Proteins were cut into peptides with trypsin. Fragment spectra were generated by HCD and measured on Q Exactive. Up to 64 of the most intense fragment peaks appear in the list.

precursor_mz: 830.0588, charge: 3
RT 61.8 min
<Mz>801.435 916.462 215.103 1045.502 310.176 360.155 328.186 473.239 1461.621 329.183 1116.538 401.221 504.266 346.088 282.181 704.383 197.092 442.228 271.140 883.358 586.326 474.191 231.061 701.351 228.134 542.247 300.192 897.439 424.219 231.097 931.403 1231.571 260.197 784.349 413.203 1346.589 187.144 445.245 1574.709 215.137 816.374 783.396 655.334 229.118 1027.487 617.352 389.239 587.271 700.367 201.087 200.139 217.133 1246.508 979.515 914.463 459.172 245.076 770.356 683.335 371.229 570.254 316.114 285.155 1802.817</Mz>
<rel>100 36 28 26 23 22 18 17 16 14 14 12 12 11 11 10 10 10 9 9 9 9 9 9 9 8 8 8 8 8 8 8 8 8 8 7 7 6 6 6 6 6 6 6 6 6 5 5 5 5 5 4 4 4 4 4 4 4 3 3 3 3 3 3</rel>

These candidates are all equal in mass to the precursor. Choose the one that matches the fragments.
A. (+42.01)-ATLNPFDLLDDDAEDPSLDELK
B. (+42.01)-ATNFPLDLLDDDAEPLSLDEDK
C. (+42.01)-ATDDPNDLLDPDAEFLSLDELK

The answer is A. Matched b and y ions: 19 for A, 10 for B and 6 for C.

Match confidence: 99%
Fragment matches:
ion	m/z
int. TL-CO	187.14
b2-H2O	197.09
int. LN-CO	200.14
int. AE	201.09
b2	215.10
int. TL	215.14
int. LN	228.13
int. DL	229.12
int. DD	231.06
int. ED	245.08
y2	260.20
a3	300.19
b3-H2O	310.18
int. DAE	316.11
b3	328.19
int. TLN	329.18
int. DDD	346.09
int. PFD	360.16
y3-H2O	371.23
y3	389.24
y7(2+)	401.22
int. DPSL	413.20
b4-H2O	424.22
b4	442.23
int. LDDD	459.17
int. PFDL	473.24
y4	504.27
int. PSLDE	542.25
int. PFDLL	586.33
y5	617.35
int. PSLDEL	655.33
int. PFDLLD	701.35
y6	704.38
b7-NH3	784.35
y7	801.44
b8-NH3	897.44
b8	914.46
y8	916.46
y9-H2O	1027.49
y9	1045.50
y10	1116.54
y11	1231.57
y12	1346.59
y13	1461.62
y14	1574.71
y16	1802.82